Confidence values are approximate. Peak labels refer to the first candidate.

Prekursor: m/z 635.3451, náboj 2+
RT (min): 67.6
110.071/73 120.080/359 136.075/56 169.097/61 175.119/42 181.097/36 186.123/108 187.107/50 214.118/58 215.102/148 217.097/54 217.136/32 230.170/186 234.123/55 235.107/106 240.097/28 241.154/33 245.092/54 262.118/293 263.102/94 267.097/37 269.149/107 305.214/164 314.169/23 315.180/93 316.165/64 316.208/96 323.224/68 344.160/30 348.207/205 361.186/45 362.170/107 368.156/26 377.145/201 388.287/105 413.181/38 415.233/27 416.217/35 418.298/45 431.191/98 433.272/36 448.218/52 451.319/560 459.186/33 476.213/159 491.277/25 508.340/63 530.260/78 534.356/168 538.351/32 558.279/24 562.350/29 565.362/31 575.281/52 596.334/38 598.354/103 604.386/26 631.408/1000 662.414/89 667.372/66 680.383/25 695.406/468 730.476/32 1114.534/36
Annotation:
y1 +K[TMTpro] 451.32
y2 +M[Oxidation] 598.35
y3 +P 695.41
b2 +VD 215.10
b3 +F 362.17
b4 +N 476.21
b5 +V 575.28
y2-CH4SO 534.36
y3-CH4SO 631.41
y4-CH4SO 730.48
b3-H2O 344.16
b4-NH3 459.19
a2 187.11
a4 448.22
internal FNV 361.19
internal DFN 377.15
imm(F) 120.08
tag ion 305.21
Best candidate: VDFNVPM[Oxidation]K[TMTpro]
Chance of being right: 98%
Mods: oxidation on M7 and a TMTpro tag on K8 | Chemical formula: C51[13C]7H93N11[15N]2O16S | Mass error: -0.2 ppm | Share of listed intensity explained: 55% | Bond coverage: 6 of 7 | Neutral mass: 1268.676 Da

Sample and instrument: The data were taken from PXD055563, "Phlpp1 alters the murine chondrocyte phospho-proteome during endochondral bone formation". Sample source (organism): Mus musculus. The sample: material: chondrocytes; extract: total protein (unenriched); fraction: 11. Proteins were proteolysed with trypsin. Mass spectrometer used: Orbitrap Fusion Lumos.